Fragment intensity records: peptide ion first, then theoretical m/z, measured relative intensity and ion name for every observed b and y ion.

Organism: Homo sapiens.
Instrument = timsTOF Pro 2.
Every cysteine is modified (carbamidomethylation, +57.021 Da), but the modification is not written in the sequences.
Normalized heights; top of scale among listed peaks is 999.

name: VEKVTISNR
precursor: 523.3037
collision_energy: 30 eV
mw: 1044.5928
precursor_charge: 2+
Mz: [229.118, 357.213, 376.194, 456.282, 489.278, 557.329, 590.326, 689.394, 817.489, 946.532]
I: [397, 286, 330, 279, 279, 330, 999, 706, 305, 375]
assignment: ["b2", "b3", "y3", "b4", "y4", "b5", "y5", "y6", "y7", "y8"]

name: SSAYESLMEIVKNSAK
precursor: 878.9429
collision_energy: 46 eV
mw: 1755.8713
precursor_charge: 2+
Mz: [409.172, 419.225, 538.214, 547.320, 625.246, 646.388, 738.330, 759.472, 869.371, 888.515, 998.414, 1019.555, 1111.498, 1132.639, 1210.566, 1219.672, 1348.714, 1582.815]
I: [159, 942, 976, 851, 659, 919, 522, 647, 772, 454, 704, 999, 431, 443, 227, 885, 908, 102]
assignment: ["b4", "y4", "b5", "y5", "b6", "y6", "b7", "y7", "b8", "y8", "b9", "y9", "b10", "y10", "b11", "y11", "y12", "y14"]

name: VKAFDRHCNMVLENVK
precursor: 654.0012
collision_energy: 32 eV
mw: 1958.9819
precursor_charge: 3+
Mz: [299.208, 564.772, 602.351, 679.826, 701.419, 757.864, 831.398, 857.911, 866.917, 907.445, 946.503]
I: [110, 535, 700, 763, 87, 873, 999, 920, 716, 779, 385]
assignment: ["b3", "b9 2+", "y5", "b11 2+", "y6", "y12 2+", "y13 2+", "b14 2+", "y14 2+", "b15 2+", "y8"]

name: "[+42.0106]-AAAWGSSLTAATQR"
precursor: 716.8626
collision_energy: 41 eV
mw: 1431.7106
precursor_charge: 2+
Mz: [185.092, 256.129, 442.208, 475.262, 499.230, 546.299, 586.262, 647.347, 760.431, 847.463, 934.495, 991.517, 1177.596]
I: [263, 999, 354, 654, 545, 472, 926, 754, 345, 690, 554, 663, 409]
assignment: ["b2", "b3", "b4", "y4", "b5", "y5", "b6", "y6", "y7", "y8", "y9", "y10", "y11"]

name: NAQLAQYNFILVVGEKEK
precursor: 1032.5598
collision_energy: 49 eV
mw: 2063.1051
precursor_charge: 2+
Mz: [314.146, 427.230, 590.314, 626.326, 689.383, 788.451, 789.389, 901.535, 903.432, 1014.619, 1050.500, 1163.584, 1275.731, 1276.668, 1438.794, 1566.853, 1637.890]
I: [844, 353, 784, 620, 586, 310, 525, 353, 336, 448, 999, 612, 413, 723, 603, 77, 207]
assignment: ["b3", "b4", "y5", "b6", "y6", "y7", "b7", "y8", "b8", "y9", "b9", "b10", "y11", "b11", "y12", "y13", "y14"]

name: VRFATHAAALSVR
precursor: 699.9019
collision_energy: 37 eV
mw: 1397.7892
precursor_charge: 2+
Mz: [361.219, 616.378, 687.415, 712.389, 854.463, 1143.627, 1224.685]
I: [999, 409, 181, 314, 514, 361, 657]
assignment: ["y3", "y6", "y7", "b6", "b8", "y11", "b12"]

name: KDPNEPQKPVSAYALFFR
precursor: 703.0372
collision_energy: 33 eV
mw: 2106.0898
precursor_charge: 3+
Mz: [341.182, 408.724, 469.256, 584.267, 585.819, 646.336, 649.866, 653.377, 713.896, 762.422, 809.379, 816.440, 826.943, 883.965, 887.477, 893.462, 932.491, 937.474, 974.509, 990.005, 1073.578, 1133.595, 1170.631, 1220.627]
I: [434, 775, 362, 470, 977, 673, 673, 659, 659, 753, 398, 536, 594, 999, 521, 601, 442, 500, 434, 413, 340, 362, 304, 166]
assignment: ["b3", "y6 2+", "y3", "b5", "y10 2+", "b12 2+", "y11 2+", "y5", "y12 2+", "y13 2+", "b7", "y6", "y14 2+", "y15 2+", "y7", "b16 2+", "y16 2+", "b8", "y8", "y17 2+", "y9", "b10", "y10", "b11"]

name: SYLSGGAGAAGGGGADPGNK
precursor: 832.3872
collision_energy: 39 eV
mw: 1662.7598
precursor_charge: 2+
Mz: [251.103, 364.187, 415.230, 508.240, 530.257, 636.299, 658.315, 715.337, 764.357, 772.358, 829.380, 835.394, 900.417, 949.437, 971.454, 1028.476, 1099.513, 1156.534, 1213.556, 1249.544, 1300.588]
I: [554, 182, 518, 343, 284, 999, 314, 554, 452, 292, 175, 576, 430, 241, 233, 860, 474, 284, 416, 416, 197]
assignment: ["b2", "b3", "y4", "b5", "y5", "b7", "y7", "y8", "b9", "y9", "y10", "b10", "y11", "b12", "y12", "y13", "y14", "y15", "y16", "b16", "y17"]

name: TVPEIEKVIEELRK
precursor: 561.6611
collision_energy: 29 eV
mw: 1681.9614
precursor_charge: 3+
Mz: [394.237, 545.341, 628.882, 674.383, 693.404, 741.930, 787.467, 886.536]
I: [450, 256, 663, 175, 270, 999, 133, 265]
assignment: ["y6 2+", "y4", "y10 2+", "y5", "y11 2+", "y12 2+", "y6", "y7"]